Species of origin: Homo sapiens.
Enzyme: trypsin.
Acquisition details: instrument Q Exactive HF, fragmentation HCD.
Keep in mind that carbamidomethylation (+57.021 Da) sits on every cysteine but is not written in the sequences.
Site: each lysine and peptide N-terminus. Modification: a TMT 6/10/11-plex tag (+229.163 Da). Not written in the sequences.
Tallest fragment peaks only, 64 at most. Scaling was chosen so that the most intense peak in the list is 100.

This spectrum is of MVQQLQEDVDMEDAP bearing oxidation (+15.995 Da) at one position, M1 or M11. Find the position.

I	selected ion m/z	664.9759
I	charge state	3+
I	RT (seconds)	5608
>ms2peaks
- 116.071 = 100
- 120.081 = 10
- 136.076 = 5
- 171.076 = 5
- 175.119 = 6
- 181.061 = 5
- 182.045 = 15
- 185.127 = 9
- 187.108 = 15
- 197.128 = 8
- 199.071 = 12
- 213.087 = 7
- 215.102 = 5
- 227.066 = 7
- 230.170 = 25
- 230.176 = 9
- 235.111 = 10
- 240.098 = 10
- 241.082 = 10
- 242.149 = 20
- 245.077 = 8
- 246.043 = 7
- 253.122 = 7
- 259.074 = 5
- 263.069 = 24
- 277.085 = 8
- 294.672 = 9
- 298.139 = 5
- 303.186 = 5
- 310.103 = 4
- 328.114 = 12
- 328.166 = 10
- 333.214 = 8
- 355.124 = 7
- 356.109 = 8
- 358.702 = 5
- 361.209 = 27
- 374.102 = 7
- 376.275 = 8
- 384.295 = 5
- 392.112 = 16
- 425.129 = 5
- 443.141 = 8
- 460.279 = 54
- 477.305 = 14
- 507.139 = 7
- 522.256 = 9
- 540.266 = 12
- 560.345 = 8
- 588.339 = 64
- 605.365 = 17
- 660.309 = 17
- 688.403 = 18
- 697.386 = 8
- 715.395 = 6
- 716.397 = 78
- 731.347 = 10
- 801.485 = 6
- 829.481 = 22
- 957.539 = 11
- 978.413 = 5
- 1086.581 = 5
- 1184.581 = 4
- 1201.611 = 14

The residue carrying it is M11: MVQQLQEDVDM(+15.99)EDAP. Fits M11, not M1: b2 at 460.279, b3 at 588.339 and b4 at 716.397.

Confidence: confident
Ions assigned:
| m/z | ion |
|---|---|
| 116.071 | y1 +P |
| 187.108 | y2 +A |
| 361.209 | b1 +M |
| 460.279 | b2 +V |
| 588.339 | b3 +Q |
| 716.397 | b4 +Q |
| 829.481 | b5 +L |
| 957.539 | b6 +Q |
| 1086.581 | b7 +E |
| 1201.611 | b8 +D |
| 1184.581 | b8-NH3 |
| 333.214 | a1 |
| 560.345 | a3 |
| 688.403 | a4 |
| 801.485 | a5 |
| 215.102 | internal DV |
| 227.066 | internal ED-H2O |
| 242.149 | internal QL |
| 245.077 | internal ED |
| 259.074 | internal M(+15.99)E-H2O |
| 263.069 | internal DM(+15.99) |
| 277.085 | internal M(+15.99)E |
| 374.102 | internal DM(+15.99)E-H2O |
| 392.112 | internal DM(+15.99)E |
| 507.139 | internal DM(+15.99)ED |
| 230.170 | whole tag |